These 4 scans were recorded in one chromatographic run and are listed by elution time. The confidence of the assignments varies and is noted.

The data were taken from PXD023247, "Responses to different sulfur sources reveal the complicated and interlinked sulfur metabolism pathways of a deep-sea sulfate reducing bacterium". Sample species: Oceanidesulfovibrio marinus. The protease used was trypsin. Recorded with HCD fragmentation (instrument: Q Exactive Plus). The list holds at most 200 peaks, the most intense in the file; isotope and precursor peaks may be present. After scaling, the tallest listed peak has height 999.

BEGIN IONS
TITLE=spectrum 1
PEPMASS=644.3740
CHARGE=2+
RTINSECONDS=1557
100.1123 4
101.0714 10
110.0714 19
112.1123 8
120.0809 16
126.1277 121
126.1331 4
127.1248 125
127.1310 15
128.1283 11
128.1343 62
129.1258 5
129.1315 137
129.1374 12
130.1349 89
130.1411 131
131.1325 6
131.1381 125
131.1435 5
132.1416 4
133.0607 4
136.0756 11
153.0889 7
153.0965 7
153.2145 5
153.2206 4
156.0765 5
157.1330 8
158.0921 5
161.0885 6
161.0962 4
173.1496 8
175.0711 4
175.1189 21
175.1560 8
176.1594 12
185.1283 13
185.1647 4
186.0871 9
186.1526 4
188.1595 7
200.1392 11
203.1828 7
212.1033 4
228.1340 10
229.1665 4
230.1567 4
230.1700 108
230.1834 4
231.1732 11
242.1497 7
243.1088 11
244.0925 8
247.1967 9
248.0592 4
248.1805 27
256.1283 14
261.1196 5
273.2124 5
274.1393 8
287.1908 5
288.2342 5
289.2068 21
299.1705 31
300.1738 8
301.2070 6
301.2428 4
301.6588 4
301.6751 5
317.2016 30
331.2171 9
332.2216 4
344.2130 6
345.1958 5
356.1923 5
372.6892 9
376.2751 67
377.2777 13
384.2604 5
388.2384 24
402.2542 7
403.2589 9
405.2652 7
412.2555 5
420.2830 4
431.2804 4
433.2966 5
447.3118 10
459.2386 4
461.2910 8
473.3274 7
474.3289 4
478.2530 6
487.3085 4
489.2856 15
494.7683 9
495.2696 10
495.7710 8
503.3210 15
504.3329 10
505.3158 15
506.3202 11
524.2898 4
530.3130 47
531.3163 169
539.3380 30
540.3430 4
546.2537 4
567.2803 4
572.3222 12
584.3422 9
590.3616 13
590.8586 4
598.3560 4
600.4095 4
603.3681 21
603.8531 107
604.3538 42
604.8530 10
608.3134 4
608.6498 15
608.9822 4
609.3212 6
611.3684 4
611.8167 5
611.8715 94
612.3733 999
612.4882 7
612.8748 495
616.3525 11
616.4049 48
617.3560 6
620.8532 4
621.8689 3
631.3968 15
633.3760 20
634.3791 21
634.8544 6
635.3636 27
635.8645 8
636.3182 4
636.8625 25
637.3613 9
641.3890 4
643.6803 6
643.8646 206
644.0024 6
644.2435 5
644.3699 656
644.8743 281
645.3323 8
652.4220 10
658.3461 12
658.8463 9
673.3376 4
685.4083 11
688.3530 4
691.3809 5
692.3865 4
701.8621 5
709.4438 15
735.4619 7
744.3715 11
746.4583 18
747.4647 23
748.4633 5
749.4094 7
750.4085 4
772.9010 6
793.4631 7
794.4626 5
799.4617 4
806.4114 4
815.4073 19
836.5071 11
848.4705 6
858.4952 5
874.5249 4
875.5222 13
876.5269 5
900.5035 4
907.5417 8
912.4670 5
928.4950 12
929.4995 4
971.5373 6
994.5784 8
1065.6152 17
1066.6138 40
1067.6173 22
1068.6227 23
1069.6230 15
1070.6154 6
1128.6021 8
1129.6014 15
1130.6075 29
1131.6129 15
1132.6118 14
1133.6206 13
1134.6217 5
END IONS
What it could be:
1) [+229.1629]-SATM[+15.9949]IYK[+229.1629] [fair]
Observed mass: 1286.733 Da
Peaks accounted for: 126.1277 (reporter); 126.1331 (reporter); 127.1248 (reporter); 127.1310 (reporter); 128.1283 (reporter); 128.1343 (reporter); 129.1258 (reporter); 129.1315 (reporter); 129.1374 (reporter); 130.1349 (reporter); 130.1411 (reporter); 131.1325 (reporter); 131.1381 (reporter); 131.1435 (reporter); 132.1416 (reporter iso1); 136.0756 (immonium Y); 230.1700 (cleaved tag); 231.1732 (cleaved tag iso1); 289.2068 (a1); 317.2016 (b1); 376.2751 (y1); 377.2777 (y1 iso1); 388.2384 (b2); 461.2910 (a3); 489.2856 (b3); 539.3380 (y2); 540.3430 (y2 iso1); 572.3222 (b4-64); 612.3733 (prec-64^2); 612.8748 (prec-64^2 iso1); 635.3636 (prec-18^2); 635.8645 (prec-18^2 iso1); 636.3182 (b4); 644.3699 (prec^2); 644.8743 (prec^2 iso1); 652.4220 (y3); 685.4083 (b5-64); 735.4619 (y4-64); 749.4094 (b5); 750.4085 (b5 iso1); 799.4617 (y4); 836.5071 (y5-64); 848.4705 (b6-64); 900.5035 (y5); 907.5417 (y6-64); 912.4670 (b6); 971.5373 (y6)

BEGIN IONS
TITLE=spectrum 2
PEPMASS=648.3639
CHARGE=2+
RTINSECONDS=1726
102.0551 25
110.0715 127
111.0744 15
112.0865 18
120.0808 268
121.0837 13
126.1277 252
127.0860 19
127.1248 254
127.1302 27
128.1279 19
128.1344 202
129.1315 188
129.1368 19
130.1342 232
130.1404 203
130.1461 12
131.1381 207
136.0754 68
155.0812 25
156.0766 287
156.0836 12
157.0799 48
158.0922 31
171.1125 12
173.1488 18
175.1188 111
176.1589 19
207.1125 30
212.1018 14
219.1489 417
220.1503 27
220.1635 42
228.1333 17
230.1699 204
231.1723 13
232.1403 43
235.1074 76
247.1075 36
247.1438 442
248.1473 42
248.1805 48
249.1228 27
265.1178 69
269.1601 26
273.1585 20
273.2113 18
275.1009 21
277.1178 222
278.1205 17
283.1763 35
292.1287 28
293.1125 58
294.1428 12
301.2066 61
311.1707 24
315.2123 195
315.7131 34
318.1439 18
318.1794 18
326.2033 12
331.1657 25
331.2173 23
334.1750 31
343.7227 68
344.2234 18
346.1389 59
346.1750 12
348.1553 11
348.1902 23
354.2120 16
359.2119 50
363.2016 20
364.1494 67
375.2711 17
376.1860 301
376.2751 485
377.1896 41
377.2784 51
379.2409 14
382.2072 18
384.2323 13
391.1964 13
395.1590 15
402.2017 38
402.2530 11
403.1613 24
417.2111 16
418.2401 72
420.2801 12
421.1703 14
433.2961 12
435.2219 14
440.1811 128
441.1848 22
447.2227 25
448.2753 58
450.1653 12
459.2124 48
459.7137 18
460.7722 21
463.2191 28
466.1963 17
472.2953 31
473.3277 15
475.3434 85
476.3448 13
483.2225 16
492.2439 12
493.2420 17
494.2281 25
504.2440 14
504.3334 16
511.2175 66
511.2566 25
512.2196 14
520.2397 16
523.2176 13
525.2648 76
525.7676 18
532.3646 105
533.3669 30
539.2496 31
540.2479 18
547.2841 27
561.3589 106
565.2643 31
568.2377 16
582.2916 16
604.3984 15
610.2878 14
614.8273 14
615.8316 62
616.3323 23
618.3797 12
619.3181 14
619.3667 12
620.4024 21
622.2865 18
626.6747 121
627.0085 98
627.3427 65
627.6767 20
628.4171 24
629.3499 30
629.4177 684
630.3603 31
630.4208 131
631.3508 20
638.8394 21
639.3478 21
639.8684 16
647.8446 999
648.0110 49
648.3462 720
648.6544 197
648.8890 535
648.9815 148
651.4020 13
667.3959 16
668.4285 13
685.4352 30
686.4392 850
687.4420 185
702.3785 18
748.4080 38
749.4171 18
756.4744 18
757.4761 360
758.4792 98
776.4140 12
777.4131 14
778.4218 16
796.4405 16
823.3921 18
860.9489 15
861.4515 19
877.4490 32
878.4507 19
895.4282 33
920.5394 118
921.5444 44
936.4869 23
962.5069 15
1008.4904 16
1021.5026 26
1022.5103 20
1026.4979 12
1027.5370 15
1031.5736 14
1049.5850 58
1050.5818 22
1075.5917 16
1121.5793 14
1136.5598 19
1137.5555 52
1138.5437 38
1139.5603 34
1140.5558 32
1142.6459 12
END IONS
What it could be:
1) VFEYAGPGVK[+229.1629] [firm]
Modified residues: a TMT 6/10/11-plex tag on K10 | Observed mass: 1294.713 Da | Residues whose order the peaks leave open: V1-F2
Peaks accounted for: 102.0551 (immonium E); 120.0808 (immonium F); 121.0837 (immonium F iso1); 126.1277 (reporter); 127.0860 (int GP-28); 127.1248 (reporter); 127.1302 (reporter); 128.1279 (reporter); 128.1344 (reporter); 129.1315 (reporter); 129.1368 (reporter); 130.1342 (reporter); 130.1404 (reporter); 130.1461 (reporter); 131.1381 (reporter); 136.0754 (immonium Y); 155.0812 (int GP); 207.1125 (int YA-28); 212.1018 (int GPG); 219.1489 (a2); 220.1503 (a2 iso1); 230.1699 (cleaved tag); 231.1723 (cleaved tag iso1); 235.1074 (int YA); 247.1438 (b2); 248.1473 (b2 iso1); 249.1228 (int FE-28); 265.1178 (int EY-28); 275.1009 (int EY-18); 277.1178 (int FE); 278.1205 (int FE iso1); 292.1287 (int YAG); 293.1125 (int EY); 311.1707 (int GPGV); 343.7227 (y5^2); 344.2234 (y5^2 iso1); 346.1389 (int EYA-18); 348.1902 (a3); 364.1494 (int EYA); 376.1860 (b3); 376.2751 (y1); 377.1896 (b3 iso1); 377.2784 (y1 iso1); 379.2409 (y6^2); 421.1703 (int EYAG); 440.1811 (int FEY); 441.1848 (int FEY iso1); 460.7722 (y7^2); 475.3434 (y2); 476.3448 (y2 iso1); 511.2175 (int FEYA); 511.2566 (a4); 512.2196 (int FEYA iso1); 532.3646 (y3); 533.3669 (y3 iso1); 539.2496 (b4); 540.2479 (b4 iso1); 582.2916 (a5); 610.2878 (b5); 629.4177 (y4); 630.4208 (y4 iso1); 686.4392 (y5); 687.4420 (y5 iso1); 757.4761 (y6); 758.4792 (y6 iso1); 920.5394 (y7); 921.5444 (y7 iso1); 1031.5736 (y8-18); 1049.5850 (y8); 1050.5818 (y8 iso1)

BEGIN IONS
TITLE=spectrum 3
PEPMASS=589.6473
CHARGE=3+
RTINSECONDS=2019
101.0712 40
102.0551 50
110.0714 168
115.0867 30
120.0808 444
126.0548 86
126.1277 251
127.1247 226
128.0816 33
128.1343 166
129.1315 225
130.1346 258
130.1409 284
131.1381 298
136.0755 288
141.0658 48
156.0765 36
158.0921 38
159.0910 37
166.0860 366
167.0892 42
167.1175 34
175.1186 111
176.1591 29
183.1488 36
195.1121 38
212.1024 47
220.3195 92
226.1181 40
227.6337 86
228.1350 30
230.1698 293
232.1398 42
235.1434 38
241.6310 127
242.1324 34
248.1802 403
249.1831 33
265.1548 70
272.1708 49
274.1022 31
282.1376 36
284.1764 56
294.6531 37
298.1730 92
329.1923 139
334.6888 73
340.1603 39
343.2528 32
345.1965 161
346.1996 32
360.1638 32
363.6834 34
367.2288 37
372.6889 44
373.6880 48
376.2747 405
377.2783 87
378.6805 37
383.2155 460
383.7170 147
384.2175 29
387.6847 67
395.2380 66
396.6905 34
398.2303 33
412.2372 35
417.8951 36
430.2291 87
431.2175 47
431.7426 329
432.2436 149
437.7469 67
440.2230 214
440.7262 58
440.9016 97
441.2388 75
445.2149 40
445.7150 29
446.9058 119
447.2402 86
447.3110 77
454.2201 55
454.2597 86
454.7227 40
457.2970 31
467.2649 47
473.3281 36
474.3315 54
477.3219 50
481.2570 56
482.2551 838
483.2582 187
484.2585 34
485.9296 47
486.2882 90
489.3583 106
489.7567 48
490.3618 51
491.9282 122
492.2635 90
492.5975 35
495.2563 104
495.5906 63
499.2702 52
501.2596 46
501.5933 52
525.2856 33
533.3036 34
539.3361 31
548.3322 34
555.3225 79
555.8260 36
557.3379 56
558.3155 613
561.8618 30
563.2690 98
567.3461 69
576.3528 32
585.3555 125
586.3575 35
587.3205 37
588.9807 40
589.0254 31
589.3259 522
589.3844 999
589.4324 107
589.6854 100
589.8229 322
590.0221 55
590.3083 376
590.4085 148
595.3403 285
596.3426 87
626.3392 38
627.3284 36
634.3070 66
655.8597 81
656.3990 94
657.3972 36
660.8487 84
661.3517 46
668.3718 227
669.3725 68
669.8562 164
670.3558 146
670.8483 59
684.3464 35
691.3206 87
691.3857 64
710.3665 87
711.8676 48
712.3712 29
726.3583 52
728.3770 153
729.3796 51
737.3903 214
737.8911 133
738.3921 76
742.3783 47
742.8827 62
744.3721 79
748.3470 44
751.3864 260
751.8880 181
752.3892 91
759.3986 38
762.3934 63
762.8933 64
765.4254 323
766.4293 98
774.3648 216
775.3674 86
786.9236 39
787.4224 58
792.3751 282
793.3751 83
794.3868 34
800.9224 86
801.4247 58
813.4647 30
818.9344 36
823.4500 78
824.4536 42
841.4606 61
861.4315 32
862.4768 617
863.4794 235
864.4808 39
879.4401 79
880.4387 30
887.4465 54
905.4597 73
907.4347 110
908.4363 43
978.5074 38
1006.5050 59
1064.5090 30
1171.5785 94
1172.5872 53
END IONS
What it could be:
1) [+229.1629]-M[+15.9949]ADAGTLPPPLEGPR [firm]
Modified residues: a TMT 6/10/11-plex tag on the N-terminus and oxidation on M1 | Observed mass: 1765.920 Da | Residues whose order the peaks leave open: M1-D3, P10-E12
Peaks accounted for: 102.0551 (immonium E); 126.1277 (reporter); 127.1247 (reporter); 128.1343 (reporter); 129.1315 (reporter); 130.1346 (reporter); 130.1409 (reporter); 131.1381 (reporter); 158.0921 (y1-17); 175.1186 (y1); 230.1698 (cleaved tag); 272.1708 (y2); 329.1923 (y3); 334.6888 (y6^2); 383.2155 (y7^2); 383.7170 (y7^2 iso1); 384.2175 (y7^2 iso2); 430.2291 (b2-18); 431.7426 (y8^2); 432.2436 (y8^2 iso1); 440.2230 (y4-18); 499.2702 (b3-64); 558.3155 (y11-18^2); 563.2690 (b3); 627.3284 (b5-64); 634.3070 (b4); 668.3718 (y6); 669.3725 (y6 iso1); 691.3206 (b5); 728.3770 (b6-64); 729.3796 (b6-64 iso1); 765.4254 (y7); 766.4293 (y7 iso1); 774.3648 (b6-18); 775.3674 (b6-18 iso1); 792.3751 (b6); 793.3751 (b6 iso1); 841.4606 (b7-64); 862.4768 (y8); 863.4794 (y8 iso1); 864.4808 (y8 iso2); 887.4465 (b7-18); 905.4597 (b7)

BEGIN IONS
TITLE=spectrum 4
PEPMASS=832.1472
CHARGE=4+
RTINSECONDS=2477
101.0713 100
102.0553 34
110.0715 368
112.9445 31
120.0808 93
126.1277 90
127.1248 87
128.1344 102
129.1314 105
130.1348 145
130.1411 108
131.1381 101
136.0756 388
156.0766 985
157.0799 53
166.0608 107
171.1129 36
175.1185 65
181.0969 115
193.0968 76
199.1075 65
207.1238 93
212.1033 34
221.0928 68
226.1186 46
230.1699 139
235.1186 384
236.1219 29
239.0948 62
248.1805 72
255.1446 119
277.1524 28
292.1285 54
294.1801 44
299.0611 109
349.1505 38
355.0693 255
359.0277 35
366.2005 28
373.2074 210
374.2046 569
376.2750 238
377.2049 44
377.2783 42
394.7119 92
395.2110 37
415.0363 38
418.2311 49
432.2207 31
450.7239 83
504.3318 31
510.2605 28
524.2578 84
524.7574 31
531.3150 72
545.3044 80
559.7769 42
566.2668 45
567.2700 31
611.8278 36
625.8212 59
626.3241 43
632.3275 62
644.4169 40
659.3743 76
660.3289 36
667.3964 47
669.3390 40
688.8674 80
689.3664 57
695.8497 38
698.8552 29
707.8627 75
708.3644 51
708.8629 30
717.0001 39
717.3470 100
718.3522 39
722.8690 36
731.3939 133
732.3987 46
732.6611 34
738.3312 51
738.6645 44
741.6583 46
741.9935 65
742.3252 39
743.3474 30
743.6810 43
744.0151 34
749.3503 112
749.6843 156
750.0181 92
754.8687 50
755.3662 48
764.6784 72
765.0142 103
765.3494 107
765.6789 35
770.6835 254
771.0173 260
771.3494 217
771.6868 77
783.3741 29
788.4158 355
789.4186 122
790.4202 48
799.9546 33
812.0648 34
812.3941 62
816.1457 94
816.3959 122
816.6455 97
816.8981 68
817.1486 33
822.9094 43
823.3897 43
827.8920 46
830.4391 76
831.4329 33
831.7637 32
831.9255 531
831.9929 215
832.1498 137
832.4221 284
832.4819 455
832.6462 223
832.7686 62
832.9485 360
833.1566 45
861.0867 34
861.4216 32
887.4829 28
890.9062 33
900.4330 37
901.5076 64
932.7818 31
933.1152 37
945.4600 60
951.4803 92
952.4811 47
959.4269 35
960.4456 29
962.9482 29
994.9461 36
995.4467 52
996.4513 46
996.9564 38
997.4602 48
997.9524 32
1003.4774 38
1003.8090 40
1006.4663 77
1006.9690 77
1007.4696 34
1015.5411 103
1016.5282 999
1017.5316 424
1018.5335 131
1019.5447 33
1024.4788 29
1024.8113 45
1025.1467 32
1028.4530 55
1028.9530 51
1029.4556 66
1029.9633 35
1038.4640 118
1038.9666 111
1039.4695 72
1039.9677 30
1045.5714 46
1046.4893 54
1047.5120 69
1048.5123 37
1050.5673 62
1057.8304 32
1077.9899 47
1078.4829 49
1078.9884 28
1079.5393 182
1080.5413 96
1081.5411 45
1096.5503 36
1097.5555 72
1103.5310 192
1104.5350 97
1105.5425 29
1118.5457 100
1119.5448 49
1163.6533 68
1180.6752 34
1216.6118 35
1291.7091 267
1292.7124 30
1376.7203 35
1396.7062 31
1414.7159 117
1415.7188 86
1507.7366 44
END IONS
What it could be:
1) [+229.1629]-GMLQELDPHSAYMDK[+229.1629]EEFSEM[+15.9949]QVH [good]
Modified residues: a TMT 6/10/11-plex tag on the N-terminus, a TMT 6/10/11-plex tag on K15 and oxidation on M21 | Observed mass: 3324.560 Da | Peptide ends: one end was not made by the enzyme | Residues whose order the peaks leave open: G1-M2, Y12-D14, K15-E20, M21-Q22
Peaks accounted for: 101.0713 (immonium Q); 102.0553 (immonium E); 110.0715 (immonium H); 120.0808 (immonium F); 126.1277 (reporter); 127.1248 (reporter); 128.1344 (reporter); 129.1314 (reporter); 130.1348 (reporter); 130.1411 (reporter); 131.1381 (reporter); 136.0756 (immonium Y); 156.0766 (y1); 157.0799 (y1 iso1); 207.1238 (int PH-28); 230.1699 (cleaved tag); 235.1186 (int PH); 236.1219 (int PH iso1); 255.1446 (y2); 418.2311 (b2); 531.3150 (b3); 625.8212 (b9^2); 626.3241 (b9^2 iso1); 659.3743 (b4); 660.3289 (b10-18^2); 669.3390 (b10^2); 695.8497 (b11-18^2); 722.8690 (y10-64^2); 738.3312 (y16^3); 738.6645 (y16^3 iso1); 754.8687 (y10^2); 755.3662 (y10^2 iso1); 770.6835 (y17^3); 771.0173 (y17^3 iso1); 771.3494 (y17^3 iso2); 771.6868 (y17^3 iso3); 788.4158 (b5); 789.4186 (b5 iso1); 790.4202 (b5 iso2); 816.1457 (prec-64^4); 816.3959 (prec-64^4 iso1); 816.6455 (prec-64^4 iso2); 816.8981 (prec-64^4 iso3); 827.8920 (prec-17^4); 901.5076 (b6); 932.7818 (b20^3); 933.1152 (b20^3 iso1); 959.4269 (y13^2); 962.9482 (y14-64^2); 994.9461 (y14^2); 995.4467 (y14^2 iso1); 1006.4663 (y15-64^2); 1006.9690 (y15-64^2 iso1); 1007.4696 (y15-64^2 iso2); 1016.5282 (b7); 1017.5316 (b7 iso1); 1018.5335 (b7 iso2); 1019.5447 (b7 iso3); 1024.4788 (b22^3); 1024.8113 (b22^3 iso1); 1025.1467 (b22^3 iso2); 1038.4640 (y15^2); 1038.9666 (y15^2 iso1); 1039.4695 (y15^2 iso2); 1039.9677 (y15^2 iso3); 1079.5393 (b15-17^2); 1096.5503 (b8-17)